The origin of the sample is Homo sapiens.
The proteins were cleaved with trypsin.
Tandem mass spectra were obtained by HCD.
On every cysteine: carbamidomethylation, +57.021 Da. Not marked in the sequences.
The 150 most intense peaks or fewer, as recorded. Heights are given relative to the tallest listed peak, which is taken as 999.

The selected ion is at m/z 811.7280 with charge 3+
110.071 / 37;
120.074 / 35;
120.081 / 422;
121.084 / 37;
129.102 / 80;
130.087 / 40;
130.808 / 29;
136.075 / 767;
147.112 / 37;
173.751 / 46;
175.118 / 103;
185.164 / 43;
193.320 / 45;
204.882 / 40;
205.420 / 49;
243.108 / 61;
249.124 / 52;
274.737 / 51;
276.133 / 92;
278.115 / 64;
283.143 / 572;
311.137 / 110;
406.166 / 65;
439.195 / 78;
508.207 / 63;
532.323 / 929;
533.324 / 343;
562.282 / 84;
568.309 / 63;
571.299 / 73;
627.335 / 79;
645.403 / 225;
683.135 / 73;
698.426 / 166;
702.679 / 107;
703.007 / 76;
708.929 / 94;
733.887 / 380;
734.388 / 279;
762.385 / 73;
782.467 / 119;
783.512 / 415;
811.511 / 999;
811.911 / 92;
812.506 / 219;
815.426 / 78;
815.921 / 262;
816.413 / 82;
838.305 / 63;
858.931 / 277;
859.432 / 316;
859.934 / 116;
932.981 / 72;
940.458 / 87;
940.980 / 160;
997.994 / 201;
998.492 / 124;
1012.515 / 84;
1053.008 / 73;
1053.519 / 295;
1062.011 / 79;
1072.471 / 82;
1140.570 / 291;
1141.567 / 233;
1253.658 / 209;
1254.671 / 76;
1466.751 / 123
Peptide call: YFQNYSYGGVIQDDHIPFLR at M+1, high
Molecular formula: C114H158N28O32; Monoisotopic mass: 2431.1597 Da; Intensity explained: 64%; Bonds covered: 13 of 19; Protein's organism: Homo sapiens; Order not shown by the fragments: Y1-F2, G8-V10, P17-L19
What each peak is: 110.071 is H immonium; 120.081 is F immonium; 121.084 is F immonium iso1; 136.075 is Y immonium; 175.118 is y1; 243.108 is internal QN; 276.133 is internal FQ; 283.143 is a2; 311.137 is b2; 439.195 is b3; 532.323 is y4; 533.324 is y4 iso1; 562.282 is y9-NH3^2; 627.335 is y10^2; 645.403 is y5; 733.887 is y13^2; 734.388 is y13^2 iso1; 782.467 is y6; 815.426 is y14^2; 815.921 is y14^2 iso1; 858.931 is y15^2; 859.432 is y15^2 iso1; 859.934 is y15^2 iso2; 940.458 is y16^2; 1012.515 is y8; 1053.008 is y18-NH3^2; 1053.519 is y18-NH3^2 iso1; 1140.570 is y9; 1141.567 is y9 iso1; 1253.658 is y10; 1254.671 is y10 iso1; 1466.751 is y13